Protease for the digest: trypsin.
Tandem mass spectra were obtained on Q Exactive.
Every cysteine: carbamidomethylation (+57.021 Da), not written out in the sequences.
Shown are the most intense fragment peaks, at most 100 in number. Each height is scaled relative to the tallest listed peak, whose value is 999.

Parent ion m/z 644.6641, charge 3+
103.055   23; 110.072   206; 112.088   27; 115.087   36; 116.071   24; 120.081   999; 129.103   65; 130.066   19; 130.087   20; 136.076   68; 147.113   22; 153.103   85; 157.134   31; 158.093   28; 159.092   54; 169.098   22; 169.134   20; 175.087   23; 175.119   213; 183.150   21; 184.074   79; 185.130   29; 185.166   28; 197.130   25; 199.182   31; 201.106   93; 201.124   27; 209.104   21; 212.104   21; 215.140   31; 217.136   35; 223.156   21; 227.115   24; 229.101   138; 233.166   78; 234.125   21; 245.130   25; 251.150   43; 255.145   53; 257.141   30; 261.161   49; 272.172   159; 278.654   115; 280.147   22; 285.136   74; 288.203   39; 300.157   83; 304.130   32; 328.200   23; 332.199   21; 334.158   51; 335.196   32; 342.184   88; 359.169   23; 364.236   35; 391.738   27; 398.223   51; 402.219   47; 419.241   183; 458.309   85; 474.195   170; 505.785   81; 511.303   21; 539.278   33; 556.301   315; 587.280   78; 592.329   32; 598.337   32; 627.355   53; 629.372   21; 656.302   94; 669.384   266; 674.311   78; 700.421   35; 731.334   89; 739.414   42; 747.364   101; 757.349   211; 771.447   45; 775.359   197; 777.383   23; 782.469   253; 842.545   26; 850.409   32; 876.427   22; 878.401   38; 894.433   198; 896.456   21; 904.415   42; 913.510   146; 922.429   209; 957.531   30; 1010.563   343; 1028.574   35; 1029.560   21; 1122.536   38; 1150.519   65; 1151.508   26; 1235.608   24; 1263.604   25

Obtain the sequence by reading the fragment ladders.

The precursor at m/z 644.6641, charge 3+, has a neutral mass of 1930.970 Da.

y series, C-terminal end first, starting from the mass of water plus a proton (19.018):
y1 175.119: +156.101 = R
y2 272.172: +97.053 = P
y3 419.241: +147.069 = F
y4 556.301: +137.060 = H
y5 669.384: +113.083 = L/I
y6 782.469: +113.085 = L/I
y7 913.510: +131.041 = M
y8 1010.563: +97.053 = P
From the final y ion to the whole peptide (MH+): 921.41 = an open gap

b ions, from the N-terminus, starting at a proton (1.007):
b? 359.169: +358.162 = an open gap
b? 474.195: +115.026 = D
b? 587.280: +113.085 = L/I
b? 674.311: +87.031 = S
b? 775.359: +101.048 = T
b? 922.429: +147.070 = F
b? 1150.519: +228.090 = a gap that fits M + P, or N + N (order open)
b? 1263.604: +113.085 = L/I

These steps get as far as {358.162}DLSTFPMLLHFPR, leaving the gaps open. Each L may be isoleucine.

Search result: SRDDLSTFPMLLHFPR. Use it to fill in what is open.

SRD accounts for the 358.162 gap (calc. 358.160).
Its calculated mass is 1930.972 Da, and the precursor gives 1930.970.

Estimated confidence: confident, 99%
Labelled peaks: 110.07 [H immonium] | 112.09 [R-17 immonium] | 120.08 [F immonium] | 158.09 [y1-17] | 175.12 [y1] | 201.11 [int(PM-28)] | 201.12 [int(LS)] | 217.14 [int(FP-28)] | 223.16 [int(LH-28)] | 227.12 [b2-17] | 229.10 [int(PM)] | 245.13 [int(FP)] | 251.15 [int(LH)] | 255.15 [y2-17] | 272.17 [y2] | 278.65 [y4^2+] | 285.14 [b5-18^2+] | 335.20 [y5^2+] | 342.18 [int(PML)] | 359.17 [b3] | 364.24 [int(LLH)] | 391.74 [y6^2+] | 402.22 [y3-17] | 419.24 [y3] | 474.20 [b4] | 505.79 [y8^2+] | 511.30 [int(LLHF)] | 539.28 [y4-17] | 556.30 [y4] | 587.28 [b5] | 592.33 [int(PMLLH)] | 656.30 [b6-18] | 669.38 [y5] | 674.31 [b6] | 747.36 [a7] | 757.35 [b7-18] | 775.36 [b7] | 782.47 [y6] | 894.43 [a8] | 904.42 [b8-18] | 913.51 [y7] | 922.43 [b8] | 1010.56 [y8] | 1150.52 [b10] | 1235.61 [a11] | 1263.60 [b11]